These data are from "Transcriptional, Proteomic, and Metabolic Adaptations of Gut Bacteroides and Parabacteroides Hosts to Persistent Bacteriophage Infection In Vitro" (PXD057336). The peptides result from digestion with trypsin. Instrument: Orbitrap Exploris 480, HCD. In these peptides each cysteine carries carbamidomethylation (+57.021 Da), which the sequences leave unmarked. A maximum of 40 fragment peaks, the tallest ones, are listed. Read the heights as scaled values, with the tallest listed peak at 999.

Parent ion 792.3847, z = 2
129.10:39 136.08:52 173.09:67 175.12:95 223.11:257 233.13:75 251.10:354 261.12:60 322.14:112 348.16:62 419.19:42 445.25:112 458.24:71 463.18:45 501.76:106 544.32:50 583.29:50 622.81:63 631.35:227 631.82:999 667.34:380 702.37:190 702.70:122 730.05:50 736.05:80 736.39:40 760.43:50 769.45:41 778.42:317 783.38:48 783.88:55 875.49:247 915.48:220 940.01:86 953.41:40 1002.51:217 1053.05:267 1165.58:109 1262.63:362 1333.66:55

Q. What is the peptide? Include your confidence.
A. SYAPYSHFSVGAAAR, 99%

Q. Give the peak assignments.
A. 175.12 is y1, 445.25 is y5, 544.32 is y6, 631.35 is y7, 778.42 is y8, 915.48 is y9, 458.24 is y9^2, 1002.51 is y10, 501.76 is y10^2, 1165.58 is y11, 583.29 is y11^2, 1262.63 is y12, 631.82 is y12^2, 1333.66 is y13, 667.34 is y13^2, 251.10 is b2, 322.14 is b3, 419.19 is b4, 953.41 is b8, 622.81 is y12-18^2, 223.11 is a2, 783.38 is parent-18^2, 233.13 is int. PY-28, 261.12 is int. PY, 348.16 is int. PYS, 136.08 is Imm-Y, 783.88 is parent-18^2 13C

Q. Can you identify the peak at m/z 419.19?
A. m/z 419.19 = b4; the first 4 residues (SYAP), charge 1+.

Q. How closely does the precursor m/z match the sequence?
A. Calculated m/z: 792.3837; error: +1.3 ppm.

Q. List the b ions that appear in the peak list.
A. b2, b3, b4 and b8.